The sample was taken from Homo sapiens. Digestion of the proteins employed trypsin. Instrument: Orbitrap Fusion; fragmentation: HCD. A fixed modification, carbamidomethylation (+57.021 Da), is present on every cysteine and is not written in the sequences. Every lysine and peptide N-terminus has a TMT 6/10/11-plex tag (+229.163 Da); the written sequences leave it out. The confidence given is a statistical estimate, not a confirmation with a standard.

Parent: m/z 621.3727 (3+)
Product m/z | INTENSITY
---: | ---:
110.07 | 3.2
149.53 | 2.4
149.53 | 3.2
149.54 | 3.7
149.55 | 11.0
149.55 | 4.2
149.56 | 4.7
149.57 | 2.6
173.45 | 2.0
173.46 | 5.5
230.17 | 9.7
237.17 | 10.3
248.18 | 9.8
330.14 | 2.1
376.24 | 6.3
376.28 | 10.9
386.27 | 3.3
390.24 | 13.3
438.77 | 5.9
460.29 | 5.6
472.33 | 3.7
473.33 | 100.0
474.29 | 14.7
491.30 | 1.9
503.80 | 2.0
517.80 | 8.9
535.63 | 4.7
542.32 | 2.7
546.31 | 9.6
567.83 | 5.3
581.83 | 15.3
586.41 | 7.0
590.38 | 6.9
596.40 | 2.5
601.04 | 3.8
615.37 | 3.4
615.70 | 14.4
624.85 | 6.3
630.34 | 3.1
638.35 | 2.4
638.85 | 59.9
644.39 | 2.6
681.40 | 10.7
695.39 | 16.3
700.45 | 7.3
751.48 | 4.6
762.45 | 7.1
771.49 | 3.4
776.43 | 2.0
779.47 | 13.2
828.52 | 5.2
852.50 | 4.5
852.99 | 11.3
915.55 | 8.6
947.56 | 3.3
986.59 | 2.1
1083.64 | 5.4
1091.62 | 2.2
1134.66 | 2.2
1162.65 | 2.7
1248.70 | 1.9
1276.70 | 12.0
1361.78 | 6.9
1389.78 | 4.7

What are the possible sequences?
- RPAPQPASGANIPK: 99%

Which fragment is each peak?
y2 473.33; b11^2 638.85; b12^2 695.39; b10^2 581.83; b7^2 474.29; parent-NH3^3 615.70; b5^2 390.24; b5 779.47; b11 1276.70; y1 376.28; y12-H2O^2 681.40; y2^2 237.17; whole tag 230.17; b9^2 546.31; b8^2 517.80; y7 915.55; y4 700.45; b5-NH3 762.45; y3 586.41; y12-H2O 1361.78; b6^2 438.77; y9 1083.64; y6 828.52; b12 1389.78; a5 751.48; parent-H2O^3 615.37; y5 771.49; b1 386.27; b7 947.56; b11-NH3^2 630.34; b10 1162.65; y9^2 542.32; a10 1134.66; b9 1091.62; internal SGAN 330.14; y8 986.59; a11 1248.70

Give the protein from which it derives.
Triacylglycerol hydrolase DDHD2 (DDHD2, O94830), residues 452 to 465.

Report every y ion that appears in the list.
y1, y2, y3, y4, y5, y6, y7, y8 and y9.

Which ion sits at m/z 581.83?
You are looking at b10^2 at m/z 581.83, which corresponds to the first 10 residues (RPAPQPASGA), charge 2+.

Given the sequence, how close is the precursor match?
The theoretical m/z is 621.3719, which gives an error of +1.2 ppm.